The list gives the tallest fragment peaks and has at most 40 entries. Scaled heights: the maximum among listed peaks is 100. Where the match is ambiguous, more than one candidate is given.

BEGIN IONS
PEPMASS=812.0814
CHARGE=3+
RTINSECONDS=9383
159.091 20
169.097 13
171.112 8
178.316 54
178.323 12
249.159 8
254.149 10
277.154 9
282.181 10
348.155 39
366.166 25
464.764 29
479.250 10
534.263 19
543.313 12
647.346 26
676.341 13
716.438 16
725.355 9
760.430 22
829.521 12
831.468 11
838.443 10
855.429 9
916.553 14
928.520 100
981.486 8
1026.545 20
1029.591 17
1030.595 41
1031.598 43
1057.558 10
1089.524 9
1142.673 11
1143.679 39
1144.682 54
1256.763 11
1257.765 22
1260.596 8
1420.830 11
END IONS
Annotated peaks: 159.091 [Imm-W]; 171.112 [b2]; 254.149 [b3-H2O]; 282.181 [int(PAL)]; 464.764 [y9²⁺]; 534.263 [y5]; 647.346 [y6]; 760.430 [y7]; 831.468 [y8]; 928.520 [y9]; 1057.558 [y10]
Sequence: AVTILTENFSDWEPALINSTGR (90%)
Modified residues: none
Precursor mass error: +2.0 ppm
Matched intensity: 32%
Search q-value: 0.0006
Measured neutral mass: 2433.222 Da
Stretches of unproven order: A1-V2, T3-W12, N18-R22

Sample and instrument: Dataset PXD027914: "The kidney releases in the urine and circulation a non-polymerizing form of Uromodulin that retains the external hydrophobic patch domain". The sample: organism: Homo sapiens; method: Orbitrap Fusion Lumos, trypsin digest, EThcD. Digested with trypsin. Fragmentation: HCD.